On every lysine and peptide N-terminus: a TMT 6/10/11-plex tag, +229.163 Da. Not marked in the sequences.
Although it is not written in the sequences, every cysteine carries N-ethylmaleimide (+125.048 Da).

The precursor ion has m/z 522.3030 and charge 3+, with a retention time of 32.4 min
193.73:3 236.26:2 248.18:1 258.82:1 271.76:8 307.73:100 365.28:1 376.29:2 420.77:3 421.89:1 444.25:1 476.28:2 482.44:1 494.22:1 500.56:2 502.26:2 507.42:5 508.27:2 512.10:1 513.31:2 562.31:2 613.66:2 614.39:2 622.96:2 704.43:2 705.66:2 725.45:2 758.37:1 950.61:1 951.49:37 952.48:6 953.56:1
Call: RLDPEYWK - 0.99
Mods: only the fixed ones
Elemental formula: C68[13C]8H115N15[15N]2O18
Calculated mass: 1563.8815 Da
Precursor error: +3.6 ppm
Explained intensity: 79%
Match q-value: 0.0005
Precursor neutral mass: 1563.887 Da
Order taken from the database: L2-D3, P4-E5
Fragment annotation:
- 193.73: b(1)++
- 307.73: b(3)++
- 376.29: y(1)+
- 420.77: b(5)++
- 502.26: b(6)++
- 562.31: y(2)+
- 614.39: b(3)+
- 725.45: y(3)+
- 951.49: y(5)+
- 952.48: y(5)+ isotope

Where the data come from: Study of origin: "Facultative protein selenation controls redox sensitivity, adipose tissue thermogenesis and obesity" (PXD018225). The sample derives from Mus musculus. Protease: trypsin. MS instrument: LTQ Orbitrap Velos | fragmentation: CID. Expect fragment mass errors of up to 0.5 m/z.